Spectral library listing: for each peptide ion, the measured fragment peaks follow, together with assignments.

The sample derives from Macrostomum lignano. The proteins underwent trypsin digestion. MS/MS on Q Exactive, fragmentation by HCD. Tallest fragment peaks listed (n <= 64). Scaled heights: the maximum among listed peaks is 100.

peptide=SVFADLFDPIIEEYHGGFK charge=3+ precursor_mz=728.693
- 101.071 Th, 2
- 102.055 Th, 2 [E immonium]
- 103.055 Th, 5
- 104.053 Th, 2
- 110.072 Th, 8 [H immonium]
- 114.092 Th, 6
- 115.087 Th, 2
- 120.081 Th, 100 [F immonium]
- 127.087 Th, 1
- 129.102 Th, 15 [y(1)-H2O]
- 130.086 Th, 3 [y(1)-NH3]
- 131.082 Th, 2
- 136.076 Th, 5 [Y immonium]
- 141.102 Th, 2
- 143.118 Th, 2
- 147.113 Th, 3 [y(1)]
- 159.077 Th, 2 [int AD-CO]
- 159.092 Th, 3
- 159.113 Th, 69 [a(2)]
- 173.129 Th, 1
- 175.119 Th, 3
- 183.113 Th, 2
- 183.149 Th, 18 [int PI-CO]
- 185.092 Th, 2 [int DP-CO]
- 186.087 Th, 1
- 187.072 Th, 2 [int AD]
- 187.108 Th, 17 [b(2)]
- 191.118 Th, 14 [int FA-CO]
- 199.181 Th, 3
- 201.124 Th, 17 [int DL-CO]
- 211.144 Th, 9 [int PI]
- 213.088 Th, 2 [int DP]
- 215.140 Th, 2 [int IE-CO]
- 219.113 Th, 8 [int FA]
- 229.119 Th, 7 [int DL]
- 233.165 Th, 4 [int LF-CO]
- 235.108 Th, 2 [int FD-CO]
- 243.134 Th, 2 [int IE]
- 254.150 Th, 2
- 261.160 Th, 3 [int LF]
- 263.103 Th, 3 [int FD]
- 289.155 Th, 2
- 300.155 Th, 4 [int ADL]
- 324.228 Th, 2 [int PII]
- 326.171 Th, 5 [int DPI]
- 334.140 Th, 23 [int FAD]
- 334.174 Th, 4 [b(3)]
- 351.202 Th, 2 [y(3)]
- 360.156 Th, 2 [int FDP]
- 376.187 Th, 4 [int DLF]
- 408.224 Th, 7 [y(4)]
- 419.229 Th, 4
- 447.223 Th, 2 [int FADL]
- 491.215 Th, 2 [int DLFD]
- 545.284 Th, 7 [y(5)]
- 645.330 Th, 5 [y(11) 2+]
- 645.832 Th, 5 [y(11) 2+ M+1]
- 706.372 Th, 2
- 708.346 Th, 5 [y(6)]
- 837.389 Th, 3 [y(7)]
- 853.438 Th, 1
- 966.431 Th, 6 [y(8)]
- 1079.515 Th, 5 [y(9)]
- 1289.654 Th, 4 [y(11)]
How sure: 0.99

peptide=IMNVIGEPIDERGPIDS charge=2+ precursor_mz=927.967
- 104.053 Th, 3 [M immonium]
- 127.087 Th, 3
- 169.097 Th, 7
- 169.134 Th, 17
- 183.149 Th, 4 [int PI-CO]
- 185.165 Th, 3 [int VI-CO]
- 186.115 Th, 2
- 186.124 Th, 38 [int NV-CO]
- 211.144 Th, 2 [int PI]
- 213.160 Th, 4 [int VI]
- 214.119 Th, 22 [int NV]
- 217.137 Th, 32 [a(2)]
- 245.132 Th, 33 [b(2)]
- 246.091 Th, 25 [int MN]
- 300.136 Th, 3
- 300.155 Th, 6 [int IGE]
- 304.291 Th, 2
- 314.152 Th, 2
- 317.163 Th, 3
- 326.170 Th, 3 [int PID]
- 327.203 Th, 16 [int NVI]
- 345.159 Th, 26 [int MNV]
- 359.175 Th, 100 [b(3)]
- 373.153 Th, 3
- 384.222 Th, 3 [int NVIG]
- 399.223 Th, 2 [int VIGE]
- 413.221 Th, 11
- 427.238 Th, 2
- 430.248 Th, 34 [a(4)]
- 440.284 Th, 3
- 441.216 Th, 4 [b(4)-NH3]
- 458.243 Th, 41 [b(4)]
- 472.257 Th, 2
- 513.265 Th, 2
- 515.263 Th, 2
- 526.306 Th, 5
- 543.331 Th, 3 [a(5)]
- 549.773 Th, 3 [y(10) 2+]
- 571.327 Th, 3 [b(5)]
- 599.285 Th, 2
- 611.315 Th, 3 [int PIDER]
- 627.277 Th, 3
- 628.345 Th, 2 [b(6)]
- 644.331 Th, 6 [y(6)]
- 668.336 Th, 10 [int PIDERG]
- 712.368 Th, 2
- 749.679 Th, 4
- 755.366 Th, 5 [y(7)-H2O]
- 757.388 Th, 2 [b(7)]
- 773.380 Th, 42 [y(7)]
- 797.378 Th, 3
- 888.410 Th, 6 [y(8)]
- 993.500 Th, 15
- 1001.485 Th, 2 [y(9)]
- 1080.532 Th, 2 [y(10)-H2O]
- 1098.543 Th, 67 [y(10)]
- 1179.564 Th, 14
- 1209.562 Th, 3
- 1227.585 Th, 7 [y(11)]
- 1266.586 Th, 2 [y(12)-H2O]
- 1284.607 Th, 59 [y(12)]
- 1292.657 Th, 8
- 1397.693 Th, 27 [y(13)]
- 1496.751 Th, 4 [y(14)]
How sure: 0.99

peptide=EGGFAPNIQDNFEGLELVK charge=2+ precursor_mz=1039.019
- 101.072 Th, 5 [Q immonium]
- 102.055 Th, 4 [a(1)]
- 110.072 Th, 7
- 115.087 Th, 4
- 120.081 Th, 100 [F immonium]
- 129.102 Th, 21 [y(1)-H2O]
- 130.087 Th, 11 [y(1)-NH3]
- 136.076 Th, 12
- 141.102 Th, 4
- 147.113 Th, 17 [y(1)]
- 157.133 Th, 5
- 159.092 Th, 6
- 167.082 Th, 8
- 169.061 Th, 8 [b(2)-H2O]
- 175.119 Th, 5
- 177.103 Th, 12
- 183.149 Th, 4
- 184.108 Th, 6
- 185.128 Th, 4
- 197.129 Th, 5
- 198.088 Th, 9
- 200.140 Th, 6
- 201.087 Th, 5
- 201.124 Th, 7
- 209.147 Th, 12
- 209.159 Th, 22
- 212.103 Th, 50
- 213.088 Th, 6
- 215.139 Th, 5
- 226.082 Th, 5 [b(3)-H2O]
- 234.123 Th, 4
- 242.150 Th, 4
- 243.110 Th, 6
- 243.135 Th, 6
- 244.093 Th, 10 [b(3)]
- 246.181 Th, 11 [y(2)]
- 258.108 Th, 5
- 262.119 Th, 10 [int GGF]
- 270.109 Th, 9
- 283.140 Th, 5 [int APN]
- 297.192 Th, 5
- 300.155 Th, 4 [int EGL]
- 305.160 Th, 5
- 325.187 Th, 14 [int PNI]
- 333.156 Th, 8 [int GGFA]
- 345.156 Th, 24
- 356.193 Th, 4 [int NIQ]
- 359.266 Th, 8 [y(3)]
- 363.166 Th, 13 [a(4)]
- 373.152 Th, 11 [b(4)-H2O]
- 389.181 Th, 5
- 391.161 Th, 7 [b(4)]
- 416.192 Th, 4
- 417.176 Th, 4
- 434.204 Th, 6 [a(5)]
- 444.189 Th, 7 [b(5)-H2O]
- 453.246 Th, 7 [int PNIQ]
- 462.197 Th, 4 [b(5)]
- 488.308 Th, 9 [y(4)]
- 568.271 Th, 5 [int PNIQD]
- 658.414 Th, 9 [y(6)]
- 774.376 Th, 4
- 808.925 Th, 6
- 1048.564 Th, 4 [y(9)]
How sure: 0.99